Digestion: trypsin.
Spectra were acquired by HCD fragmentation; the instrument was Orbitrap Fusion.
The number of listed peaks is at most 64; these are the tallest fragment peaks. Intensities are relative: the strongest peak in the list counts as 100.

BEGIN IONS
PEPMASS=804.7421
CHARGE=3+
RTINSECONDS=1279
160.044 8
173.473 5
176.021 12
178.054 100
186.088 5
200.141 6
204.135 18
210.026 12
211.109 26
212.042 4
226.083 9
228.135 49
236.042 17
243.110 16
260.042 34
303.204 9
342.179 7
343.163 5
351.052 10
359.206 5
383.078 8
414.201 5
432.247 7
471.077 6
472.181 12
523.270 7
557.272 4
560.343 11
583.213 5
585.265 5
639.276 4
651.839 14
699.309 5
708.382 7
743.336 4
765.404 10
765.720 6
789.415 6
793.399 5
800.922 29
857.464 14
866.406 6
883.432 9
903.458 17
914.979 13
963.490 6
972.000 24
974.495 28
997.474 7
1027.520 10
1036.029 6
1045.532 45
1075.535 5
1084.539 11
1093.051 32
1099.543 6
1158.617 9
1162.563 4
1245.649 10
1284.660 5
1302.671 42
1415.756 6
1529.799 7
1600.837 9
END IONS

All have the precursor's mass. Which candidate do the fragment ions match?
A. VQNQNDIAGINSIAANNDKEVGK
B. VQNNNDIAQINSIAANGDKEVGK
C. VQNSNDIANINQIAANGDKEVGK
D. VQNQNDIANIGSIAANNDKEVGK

The answer is D. How many b and y ions match? 24 for A, 13 for B, 8 for C and 29 for D.

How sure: near certain
Marked peaks: internal-AN = 186.088, a2 = 200.141, y2 = 204.135, b2-NH3 = 211.109, b2 = 228.135, internal-QN = 243.110, y3 = 303.204, b3 = 342.179, internal-NDI = 343.163, internal-NDIA = 414.201, y4 = 432.247, internal-NQND = 472.181, y10²⁺ = 523.270, y5 = 560.343, y13²⁺ = 651.839, b6 = 699.309, y14²⁺ = 708.382, y15²⁺ = 765.404, y7 = 789.415, y16²⁺ = 800.922, y17²⁺ = 857.464, b8-NH3 = 866.406, b8 = 883.432, y8 = 903.458, y18²⁺ = 914.979, y19-NH3²⁺ = 963.490, y19²⁺ = 972.000, y9 = 974.495, b9 = 997.474, y10-H2O = 1027.520, y20²⁺ = 1036.029, y10 = 1045.532, y21-NH3²⁺ = 1084.539, y21²⁺ = 1093.051, y11 = 1158.617, y12 = 1245.649, y13-H2O = 1284.660, y13 = 1302.671, y14 = 1415.756, y15 = 1529.799, y16 = 1600.837